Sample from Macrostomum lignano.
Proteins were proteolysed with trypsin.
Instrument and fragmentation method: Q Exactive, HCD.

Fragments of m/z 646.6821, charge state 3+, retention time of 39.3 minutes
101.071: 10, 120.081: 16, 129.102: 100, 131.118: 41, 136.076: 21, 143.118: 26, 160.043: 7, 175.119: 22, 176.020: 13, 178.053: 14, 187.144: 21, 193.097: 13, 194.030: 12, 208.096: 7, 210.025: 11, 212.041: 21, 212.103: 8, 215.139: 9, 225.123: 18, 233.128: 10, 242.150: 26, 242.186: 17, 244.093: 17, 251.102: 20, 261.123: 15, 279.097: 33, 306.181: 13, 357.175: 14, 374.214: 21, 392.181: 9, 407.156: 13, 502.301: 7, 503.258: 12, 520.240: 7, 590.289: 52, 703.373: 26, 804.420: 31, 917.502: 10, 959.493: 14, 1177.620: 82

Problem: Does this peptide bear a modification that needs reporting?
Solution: Modifications to report: none.

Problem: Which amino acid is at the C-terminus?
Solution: Arginine (R).

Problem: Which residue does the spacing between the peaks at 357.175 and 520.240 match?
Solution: A residue mass of 163.063, that of tyrosine (Y), matches the observed gap of 163.065.

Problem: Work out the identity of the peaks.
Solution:
imm. Q 101.071
imm. Y 136.076
y1 175.119
internal-LT-28 187.144
internal-LT 215.139
b2-17 225.123
internal-PY-28 233.128
b2 242.150
internal-LK 242.186
internal-QD 244.093
internal-DY-28 251.102
internal-PY 261.123
internal-DY 279.097
b3 357.175
y3 374.214
internal-DYL 392.181
internal-QDY 407.156
internal-YLKP 502.301
y4 503.258
b4 520.240
y5 590.289
y6 703.373
y7 804.420
y8 917.502
y10 1177.620

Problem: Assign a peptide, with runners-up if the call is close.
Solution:
1. IQDYLKPYLTLSEAQR 0.99

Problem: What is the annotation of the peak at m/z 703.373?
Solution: The signal at m/z 703.373 is annotated y6: the last 6 residues (LSEAQR), charge 1+.